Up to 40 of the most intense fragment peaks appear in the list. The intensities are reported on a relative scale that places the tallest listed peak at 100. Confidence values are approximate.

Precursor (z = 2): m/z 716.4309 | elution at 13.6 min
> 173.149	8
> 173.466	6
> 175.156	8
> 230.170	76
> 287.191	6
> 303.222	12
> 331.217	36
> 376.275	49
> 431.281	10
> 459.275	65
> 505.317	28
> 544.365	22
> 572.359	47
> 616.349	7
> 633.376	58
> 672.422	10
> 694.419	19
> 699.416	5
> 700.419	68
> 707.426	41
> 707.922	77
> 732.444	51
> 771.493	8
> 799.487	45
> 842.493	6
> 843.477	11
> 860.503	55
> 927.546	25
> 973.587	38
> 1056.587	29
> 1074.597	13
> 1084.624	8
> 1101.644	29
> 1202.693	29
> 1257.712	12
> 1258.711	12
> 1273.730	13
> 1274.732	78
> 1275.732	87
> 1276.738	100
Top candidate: (+229.16)-TQIQVQEK(+229.16) (confidence 0.99)
Chemical formula: C57[13C]8H112N14[15N]2O19
Calculated mass: 1430.8499 Da
Error: -1.8 ppm
Intensity explained: 70%
Bonds covered: 7 of 7
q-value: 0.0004
Species: Chaetomium thermophilum
Stretches of unproven order: none
Annotation:
230.170 intact tag
303.222 a1+
331.217 b1+
376.275 y1+
431.281 a2+
459.275 b2+
505.317 y2+
544.365 a3+
572.359 b3+
616.349 y3-NH3+
633.376 y3+
672.422 a4+
700.419 b4+
707.426 p-H2O++
707.922 p-NH3++
732.444 y4+
771.493 a5+
799.487 b5+
842.493 y5-H2O+
843.477 y5-NH3+
860.503 y5+
927.546 b6+
973.587 y6+
1056.587 b7+
1084.624 y7-NH3+
1101.644 y7+

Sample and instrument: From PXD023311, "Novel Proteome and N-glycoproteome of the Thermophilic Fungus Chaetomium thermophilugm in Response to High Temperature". Species of origin: Thermochaetoides thermophila. Recorded for this sample: strain: CGMCC 3.17990; material: mycelium; medium: CCM medium; time: 3 days growth; temperature: 30, 50 and 55 °C mixed in one TMT set; fraction: 2. Protease: trypsin. Fragmentation was carried out by HCD, with Q Exactive Plus as the instrument.